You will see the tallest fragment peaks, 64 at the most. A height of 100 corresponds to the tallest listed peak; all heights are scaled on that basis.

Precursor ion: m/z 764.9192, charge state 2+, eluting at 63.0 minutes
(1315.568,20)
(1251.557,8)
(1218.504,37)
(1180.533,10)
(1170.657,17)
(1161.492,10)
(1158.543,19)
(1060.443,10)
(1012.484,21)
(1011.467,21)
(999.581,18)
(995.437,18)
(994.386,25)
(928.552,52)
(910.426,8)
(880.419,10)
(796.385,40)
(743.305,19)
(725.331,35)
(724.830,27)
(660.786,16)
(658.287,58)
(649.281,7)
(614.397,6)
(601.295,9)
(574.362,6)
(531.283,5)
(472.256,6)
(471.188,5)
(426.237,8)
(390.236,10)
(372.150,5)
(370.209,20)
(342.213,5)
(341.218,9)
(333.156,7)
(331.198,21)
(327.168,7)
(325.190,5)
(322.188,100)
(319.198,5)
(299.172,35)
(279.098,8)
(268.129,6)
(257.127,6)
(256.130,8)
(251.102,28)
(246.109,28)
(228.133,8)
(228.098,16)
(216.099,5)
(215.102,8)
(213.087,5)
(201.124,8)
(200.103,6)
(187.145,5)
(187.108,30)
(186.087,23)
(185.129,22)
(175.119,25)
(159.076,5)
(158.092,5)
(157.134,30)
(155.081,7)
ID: SGTLGNAPASVAIATAK (confidence 90%)
Mods: none
Formula: C65H113N19O23
Mass error: -1.2 ppm
Intensity explained: 16%
Cleavages seen: 7 of 16
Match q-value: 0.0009
Measured neutral mass: 1527.824 Da
Order taken from the database: S1-T3, G5-N6, P8-V11, A12-I13, T15-K17
Peak identities: y2-NH3+ = 201.12; b3-H2O+ = 228.10; b3+ = 246.11; y3+ = 319.20; y4+ = 390.24; y6+ = 574.36; b7+ = 601.30; y10+ = 928.55; y11+ = 999.58; y13+ = 1170.66

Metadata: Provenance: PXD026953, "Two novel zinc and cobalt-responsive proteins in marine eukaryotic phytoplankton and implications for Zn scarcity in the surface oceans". The sample: organism: Thalassiosira pseudonana; strain: CCMP1335; material: whole cells; treatment: cobalt added (no zinc); time: log phase; medium: EDTA-buffered trace metal seawater medium. The enzyme used for digestion was trypsin. Measured on Q Exactive.